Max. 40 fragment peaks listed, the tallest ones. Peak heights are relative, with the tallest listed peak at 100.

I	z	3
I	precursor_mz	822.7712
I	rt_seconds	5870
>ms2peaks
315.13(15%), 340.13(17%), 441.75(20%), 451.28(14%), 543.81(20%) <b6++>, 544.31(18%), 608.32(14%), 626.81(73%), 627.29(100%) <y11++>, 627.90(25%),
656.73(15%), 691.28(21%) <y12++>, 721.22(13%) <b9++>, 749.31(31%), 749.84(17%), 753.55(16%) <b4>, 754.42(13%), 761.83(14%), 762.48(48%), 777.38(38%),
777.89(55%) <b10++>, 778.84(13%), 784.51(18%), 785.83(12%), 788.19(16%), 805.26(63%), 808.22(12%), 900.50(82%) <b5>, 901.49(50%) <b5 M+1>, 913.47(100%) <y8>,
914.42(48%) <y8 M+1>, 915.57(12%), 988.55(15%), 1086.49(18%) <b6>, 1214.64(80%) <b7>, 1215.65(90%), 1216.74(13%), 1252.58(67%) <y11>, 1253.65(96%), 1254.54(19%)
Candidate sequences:
1. (tmtpro)-AIYTFWQPELPGNEVELR - high, 90%
Formula: C109[13C]7H173N25[15N]2O32; Calculated mass: 2465.2916 Da; Mass error: +0.1 ppm; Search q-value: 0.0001; Residues whose order the peaks leave open: A1-T4, P8-E9, P11-R18

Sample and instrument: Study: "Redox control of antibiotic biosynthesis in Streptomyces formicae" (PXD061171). Sampled organism(s): Streptomyces formicae. Recorded for this sample: material: whole-cell biomass; medium: SFM agar; time: 5 days growth. The proteins underwent trypsin digestion. Mass spectrometer: Orbitrap Eclipse. Fragmentation method: CID. MS2 resolution: low (0.5 m/z tolerance).